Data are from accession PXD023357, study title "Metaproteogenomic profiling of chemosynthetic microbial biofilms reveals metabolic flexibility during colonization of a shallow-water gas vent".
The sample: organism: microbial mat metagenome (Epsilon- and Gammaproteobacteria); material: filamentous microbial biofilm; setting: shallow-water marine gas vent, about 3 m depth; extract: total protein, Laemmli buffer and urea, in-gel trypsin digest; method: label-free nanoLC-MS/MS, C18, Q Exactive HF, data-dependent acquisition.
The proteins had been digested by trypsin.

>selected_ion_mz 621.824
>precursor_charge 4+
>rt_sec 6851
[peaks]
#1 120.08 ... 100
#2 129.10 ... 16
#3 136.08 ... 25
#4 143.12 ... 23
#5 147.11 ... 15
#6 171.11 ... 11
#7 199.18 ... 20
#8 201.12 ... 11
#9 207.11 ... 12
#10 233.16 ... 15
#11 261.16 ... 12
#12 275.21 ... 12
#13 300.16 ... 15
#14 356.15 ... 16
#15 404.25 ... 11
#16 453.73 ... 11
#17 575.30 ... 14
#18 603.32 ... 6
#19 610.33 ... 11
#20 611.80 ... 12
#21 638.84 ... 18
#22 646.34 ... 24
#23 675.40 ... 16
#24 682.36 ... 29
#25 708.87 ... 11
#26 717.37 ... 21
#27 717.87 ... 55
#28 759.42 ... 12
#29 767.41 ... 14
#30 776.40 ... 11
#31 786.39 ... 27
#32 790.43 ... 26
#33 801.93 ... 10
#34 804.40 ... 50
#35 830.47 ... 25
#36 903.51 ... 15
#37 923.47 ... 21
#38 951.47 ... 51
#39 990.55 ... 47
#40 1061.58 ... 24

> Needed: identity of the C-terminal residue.
Lysine (K).

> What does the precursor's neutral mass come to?
In daltons, 2483.267, from (m/z − 1.00728) × 4.

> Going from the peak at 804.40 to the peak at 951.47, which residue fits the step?
Gap: 147.07 | Match: phenylalanine (F) | Residue mass: 147.07

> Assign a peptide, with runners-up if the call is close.
ERFLGNSFVASGGTASLDSAIEKK - high, 99%

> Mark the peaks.
mz,ion
147.11,y1
275.21,y2
404.25,y3
675.40,y6
790.43,y7
903.51,y8
990.55,y9
1061.58,y10
610.33,y12^2+
638.84,y13^2+
682.36,y14^2+
717.87,y15^2+
767.41,y16^2+
603.32,b5
717.37,b6
804.40,b7
951.47,b8
129.10,y1-H2O
708.87,y15-H2O^2+
786.39,b7-H2O
776.40,a7
923.47,a8
143.12,internal LG-CO
171.11,internal LG
201.12,internal SL
233.16,internal FL-CO
261.16,internal FL
120.08,Imm-F

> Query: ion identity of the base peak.
Ion: Imm-F. m/z: 120.08. Corresponds to the immonium ion of phenylalanine.